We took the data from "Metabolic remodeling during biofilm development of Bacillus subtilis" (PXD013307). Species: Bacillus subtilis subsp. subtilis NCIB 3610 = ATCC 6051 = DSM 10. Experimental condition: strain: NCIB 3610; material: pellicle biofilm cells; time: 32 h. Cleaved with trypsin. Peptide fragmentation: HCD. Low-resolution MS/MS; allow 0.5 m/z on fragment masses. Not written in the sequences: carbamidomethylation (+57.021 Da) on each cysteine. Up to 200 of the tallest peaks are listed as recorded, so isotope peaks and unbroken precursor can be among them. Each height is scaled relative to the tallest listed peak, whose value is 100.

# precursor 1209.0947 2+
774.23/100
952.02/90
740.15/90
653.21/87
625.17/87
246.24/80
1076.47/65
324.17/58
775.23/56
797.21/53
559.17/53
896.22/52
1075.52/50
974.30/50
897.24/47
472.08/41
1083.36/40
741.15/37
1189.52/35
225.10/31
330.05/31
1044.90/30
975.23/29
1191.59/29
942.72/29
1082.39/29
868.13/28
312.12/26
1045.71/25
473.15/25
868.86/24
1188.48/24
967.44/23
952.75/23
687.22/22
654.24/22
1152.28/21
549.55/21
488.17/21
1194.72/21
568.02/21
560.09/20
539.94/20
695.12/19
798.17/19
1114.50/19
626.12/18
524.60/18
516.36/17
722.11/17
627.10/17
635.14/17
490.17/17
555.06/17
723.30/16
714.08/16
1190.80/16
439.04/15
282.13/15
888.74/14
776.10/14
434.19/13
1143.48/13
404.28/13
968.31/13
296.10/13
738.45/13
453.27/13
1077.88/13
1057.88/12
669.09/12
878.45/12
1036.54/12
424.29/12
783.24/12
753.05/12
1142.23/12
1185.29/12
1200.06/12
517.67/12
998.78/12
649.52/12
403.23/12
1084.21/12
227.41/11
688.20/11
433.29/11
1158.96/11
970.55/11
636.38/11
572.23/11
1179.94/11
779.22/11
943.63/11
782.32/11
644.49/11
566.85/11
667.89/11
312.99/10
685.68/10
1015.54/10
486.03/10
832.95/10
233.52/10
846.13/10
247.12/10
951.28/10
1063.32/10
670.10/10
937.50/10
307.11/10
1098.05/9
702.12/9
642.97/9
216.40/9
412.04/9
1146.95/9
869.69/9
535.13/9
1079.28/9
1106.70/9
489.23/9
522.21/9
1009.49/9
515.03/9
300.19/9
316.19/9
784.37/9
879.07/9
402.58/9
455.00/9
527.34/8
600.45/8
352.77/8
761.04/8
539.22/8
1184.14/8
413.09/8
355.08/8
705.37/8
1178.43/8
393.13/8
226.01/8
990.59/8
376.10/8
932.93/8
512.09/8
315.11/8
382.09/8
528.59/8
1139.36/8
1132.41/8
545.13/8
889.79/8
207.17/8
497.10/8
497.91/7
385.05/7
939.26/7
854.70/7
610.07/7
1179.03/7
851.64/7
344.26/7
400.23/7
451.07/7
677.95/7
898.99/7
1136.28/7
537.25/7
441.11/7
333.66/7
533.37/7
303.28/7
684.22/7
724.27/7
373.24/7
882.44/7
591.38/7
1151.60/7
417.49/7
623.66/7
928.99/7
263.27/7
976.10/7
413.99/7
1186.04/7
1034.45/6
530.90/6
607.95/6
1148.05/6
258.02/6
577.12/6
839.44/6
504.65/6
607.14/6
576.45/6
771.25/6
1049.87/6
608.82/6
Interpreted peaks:
  472.08 y4
  559.17 y5
  687.22 y6
  774.23 y7
  974.30 y9
  1075.52 y10
  1188.48 y11
  1044.90 y19 2+
  330.05 b3
  653.21 b5
  740.15 b6
  797.21 b7
  896.22 b8
  1082.39 b10
  312.12 b3-H2O
  635.14 b5-H2O
  779.22 b7-H2O
  488.17 a4
  625.17 a5
  939.26 a9
  1200.06 precursor-H2O 2+
  560.09 y5 M+1
  654.24 b5 M+1
  688.20 y6 M+1
  741.15 b6 M+1
  775.23 y7 M+1
  798.17 b7 M+1
  975.23 y9 M+1
Sequence: ISEWHSGVADFITSISQSPEAR
P(correct): 0.99
Modifications: none | Monoisotopic mass: 2416.1659 Da | Source protein: Pulcherriminic acid synthase (cypX, O34926) | Protein positions: 154-175 | Species: Bacillus subtilis | Measured neutral mass: 2416.175 Da